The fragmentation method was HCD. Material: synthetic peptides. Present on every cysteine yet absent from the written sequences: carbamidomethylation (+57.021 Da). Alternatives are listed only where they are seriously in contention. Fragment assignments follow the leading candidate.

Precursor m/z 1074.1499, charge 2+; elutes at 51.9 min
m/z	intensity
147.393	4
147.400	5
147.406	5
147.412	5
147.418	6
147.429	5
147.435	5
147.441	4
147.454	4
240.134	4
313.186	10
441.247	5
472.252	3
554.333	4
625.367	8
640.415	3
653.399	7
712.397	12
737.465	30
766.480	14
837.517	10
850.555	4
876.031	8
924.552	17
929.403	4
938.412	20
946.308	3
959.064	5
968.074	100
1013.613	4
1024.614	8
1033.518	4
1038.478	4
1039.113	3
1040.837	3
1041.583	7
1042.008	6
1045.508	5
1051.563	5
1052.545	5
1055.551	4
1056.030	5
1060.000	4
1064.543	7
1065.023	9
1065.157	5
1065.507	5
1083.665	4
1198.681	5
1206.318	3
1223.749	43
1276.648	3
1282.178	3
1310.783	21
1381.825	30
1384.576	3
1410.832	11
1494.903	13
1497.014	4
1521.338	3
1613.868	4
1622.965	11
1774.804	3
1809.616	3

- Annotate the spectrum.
  y6 640.415
y7 737.465
y8 850.555
y9 1013.613
y11 1223.749
y12 1310.783
y13 1381.825
y14 1494.903
y15 1622.965
y16++ 876.031
y18++ 968.074
y19++ 1024.614
b6 653.399
b7 766.480
b8 837.517
b9 924.552
b13 1410.832
y18-H2O++ 959.064
prec-H2O++ 1065.157
int PSK 313.186
int PSKQ 441.247
int PSKQI 554.333
int PSKQIA 625.367

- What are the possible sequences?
  VLPSKQIASPIYLPPILAAR - almost certain